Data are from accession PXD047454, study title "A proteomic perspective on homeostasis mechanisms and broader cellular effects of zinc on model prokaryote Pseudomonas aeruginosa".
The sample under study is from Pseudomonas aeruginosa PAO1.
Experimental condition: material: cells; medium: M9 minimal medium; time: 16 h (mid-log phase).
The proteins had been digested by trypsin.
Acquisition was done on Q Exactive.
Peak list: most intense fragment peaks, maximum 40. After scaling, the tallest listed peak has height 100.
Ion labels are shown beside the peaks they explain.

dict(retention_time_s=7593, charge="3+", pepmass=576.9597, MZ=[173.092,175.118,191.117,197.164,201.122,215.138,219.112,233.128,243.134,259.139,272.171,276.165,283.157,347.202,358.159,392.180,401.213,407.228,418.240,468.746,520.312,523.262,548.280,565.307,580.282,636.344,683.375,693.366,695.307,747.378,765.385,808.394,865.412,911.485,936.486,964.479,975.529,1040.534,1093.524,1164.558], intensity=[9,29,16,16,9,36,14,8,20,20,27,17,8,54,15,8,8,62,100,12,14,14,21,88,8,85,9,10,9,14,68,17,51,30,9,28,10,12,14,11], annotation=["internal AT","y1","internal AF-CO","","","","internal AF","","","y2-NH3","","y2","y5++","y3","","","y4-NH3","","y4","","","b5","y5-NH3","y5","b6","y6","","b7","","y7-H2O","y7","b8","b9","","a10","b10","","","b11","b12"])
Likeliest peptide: GINTHGLDGVEAFAATR, probability 0.99
Calculated mass: 1727.8591 Da; Intensity explained: 71%; Bonds covered: 12 of 16; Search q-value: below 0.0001; Protein: Malonyl CoA-acyl carrier protein transacylase (fabD, G3XCZ6); Protein positions: 292-308; Protein's organism: Pseudomonas aeruginosa; Precursor neutral mass: 1727.857 Da; Stretches of unproven order: G1-H5